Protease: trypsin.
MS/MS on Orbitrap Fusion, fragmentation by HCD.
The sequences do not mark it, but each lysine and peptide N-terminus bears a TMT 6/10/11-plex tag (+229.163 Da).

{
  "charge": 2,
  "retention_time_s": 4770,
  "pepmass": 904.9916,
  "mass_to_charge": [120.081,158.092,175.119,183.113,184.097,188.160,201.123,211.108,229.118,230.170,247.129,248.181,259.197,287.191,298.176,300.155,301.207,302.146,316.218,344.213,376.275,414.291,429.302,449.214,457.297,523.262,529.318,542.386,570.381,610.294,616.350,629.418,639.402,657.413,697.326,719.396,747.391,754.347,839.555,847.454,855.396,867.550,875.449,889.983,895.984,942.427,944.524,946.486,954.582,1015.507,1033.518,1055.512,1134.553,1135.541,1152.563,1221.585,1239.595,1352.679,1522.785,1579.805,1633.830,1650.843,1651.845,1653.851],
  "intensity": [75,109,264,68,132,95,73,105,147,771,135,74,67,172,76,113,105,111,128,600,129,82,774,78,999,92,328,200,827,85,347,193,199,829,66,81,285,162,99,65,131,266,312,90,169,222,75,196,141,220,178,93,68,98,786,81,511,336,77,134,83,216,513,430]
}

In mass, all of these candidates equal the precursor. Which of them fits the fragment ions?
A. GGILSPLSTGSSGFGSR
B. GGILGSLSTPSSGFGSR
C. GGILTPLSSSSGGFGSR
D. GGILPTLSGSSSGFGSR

A; GGILSPLSTGSSGFGSR.

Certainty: secure, 99%
Assignments: 457.297 b3+, 657.413 b5+, 570.381 b4+, 1152.563 y12+, 429.302 a3+, 230.170 tag ion, 344.213 b2+, 1239.595 y13+, 1352.679 y14+, 867.550 b7+, 175.119 y1+, 942.427 y10+, 542.386 a4+, 639.402 b5-H2O+, 629.418 a5+, 287.191 b1+, 895.984 parent-H2O++, 754.347 y8+, 954.582 b8+, 855.396 y9+, 316.218 a2+, 302.146 y3-NH3+, 158.092 y1-NH3+, 839.555 a7+, 1135.541 y12-NH3+, 1055.512 y11+, 523.262 y5+, 610.294 y6+, 1221.585 y13-H2O+, 449.214 y4-NH3+, 1522.785 y16+, 298.176 internal LSP, 120.081 Imm-F, 201.123 internal LS, 1134.553 y12-H2O+, 183.113 internal LS-H2O, 259.197 a1+, 697.326 y7+